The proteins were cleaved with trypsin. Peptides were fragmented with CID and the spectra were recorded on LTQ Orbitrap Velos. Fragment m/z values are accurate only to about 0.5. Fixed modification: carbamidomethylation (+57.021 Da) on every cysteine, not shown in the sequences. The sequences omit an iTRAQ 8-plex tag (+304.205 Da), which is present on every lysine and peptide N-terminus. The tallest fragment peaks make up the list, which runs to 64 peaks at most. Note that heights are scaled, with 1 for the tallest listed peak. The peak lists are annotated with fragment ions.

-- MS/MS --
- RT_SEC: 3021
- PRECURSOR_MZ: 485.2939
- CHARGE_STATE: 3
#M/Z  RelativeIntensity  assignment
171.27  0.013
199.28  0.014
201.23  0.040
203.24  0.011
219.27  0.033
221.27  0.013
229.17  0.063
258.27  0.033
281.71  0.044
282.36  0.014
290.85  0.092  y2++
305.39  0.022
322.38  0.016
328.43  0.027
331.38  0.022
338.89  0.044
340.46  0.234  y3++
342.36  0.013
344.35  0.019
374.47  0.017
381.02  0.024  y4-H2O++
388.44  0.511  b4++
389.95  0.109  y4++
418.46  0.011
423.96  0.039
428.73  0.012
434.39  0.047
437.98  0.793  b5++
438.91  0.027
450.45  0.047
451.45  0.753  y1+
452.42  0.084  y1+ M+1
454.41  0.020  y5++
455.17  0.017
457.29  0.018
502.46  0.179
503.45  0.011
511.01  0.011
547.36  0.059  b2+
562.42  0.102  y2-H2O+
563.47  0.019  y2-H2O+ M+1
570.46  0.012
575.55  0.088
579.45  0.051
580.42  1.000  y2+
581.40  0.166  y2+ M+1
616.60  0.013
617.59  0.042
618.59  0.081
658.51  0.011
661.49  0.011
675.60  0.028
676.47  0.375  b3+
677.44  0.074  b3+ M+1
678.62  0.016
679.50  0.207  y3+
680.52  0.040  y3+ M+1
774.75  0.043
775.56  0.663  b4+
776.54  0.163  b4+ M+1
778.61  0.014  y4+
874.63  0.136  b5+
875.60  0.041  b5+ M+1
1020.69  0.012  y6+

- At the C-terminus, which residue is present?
  Lysine, i.e. K.

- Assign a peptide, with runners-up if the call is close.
  1. ELEVVEK: high, 99%

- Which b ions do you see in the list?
  b2, b3, b4 and b5.

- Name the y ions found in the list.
  y1, y2, y3, y4, y5 and y6.

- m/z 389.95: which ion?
  It is y4++ at m/z 389.95: the last 4 residues (VVEK), charge 2+.

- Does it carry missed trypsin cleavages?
  None were missed.